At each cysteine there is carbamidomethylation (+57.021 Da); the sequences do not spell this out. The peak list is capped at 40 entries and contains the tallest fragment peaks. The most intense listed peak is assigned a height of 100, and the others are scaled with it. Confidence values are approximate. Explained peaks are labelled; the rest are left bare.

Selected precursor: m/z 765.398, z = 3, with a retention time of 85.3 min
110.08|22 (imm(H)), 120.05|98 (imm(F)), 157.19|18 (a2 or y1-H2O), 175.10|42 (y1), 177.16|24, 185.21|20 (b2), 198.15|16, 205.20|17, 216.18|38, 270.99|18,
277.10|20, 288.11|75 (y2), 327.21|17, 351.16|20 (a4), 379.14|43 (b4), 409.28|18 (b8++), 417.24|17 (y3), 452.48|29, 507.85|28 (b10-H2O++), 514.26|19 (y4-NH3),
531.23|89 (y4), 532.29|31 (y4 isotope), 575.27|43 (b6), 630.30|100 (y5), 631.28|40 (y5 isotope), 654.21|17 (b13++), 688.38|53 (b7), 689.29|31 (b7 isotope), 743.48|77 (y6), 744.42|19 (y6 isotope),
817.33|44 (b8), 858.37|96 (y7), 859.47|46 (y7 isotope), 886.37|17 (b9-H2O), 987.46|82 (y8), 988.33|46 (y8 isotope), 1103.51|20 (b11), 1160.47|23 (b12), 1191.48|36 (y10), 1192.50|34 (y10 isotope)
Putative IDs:
  LAGHPVIESQAGFEDLVNELR [confident]
PTMs: none
Calculated monoisotopic mass: 2293.1703 Da
Matched intensity: 88%
Protein: Uncharacterized protein (SPN3US_0225, G5DEW8)
Observed mass: 2293.172 Da
Order not fixed by the main ion series: L1-A2, G3-H4, P5-V6, S9-A11

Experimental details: Taxon: Salmonella phage SPN3US. Sample details: material: cells; medium: M9CA medium with glucose. Proteins were proteolysed with trypsin. Tandem mass spectra were obtained on Orbitrap Fusion Lumos. Fragments were measured at unit resolution, so match them within 0.5 m/z.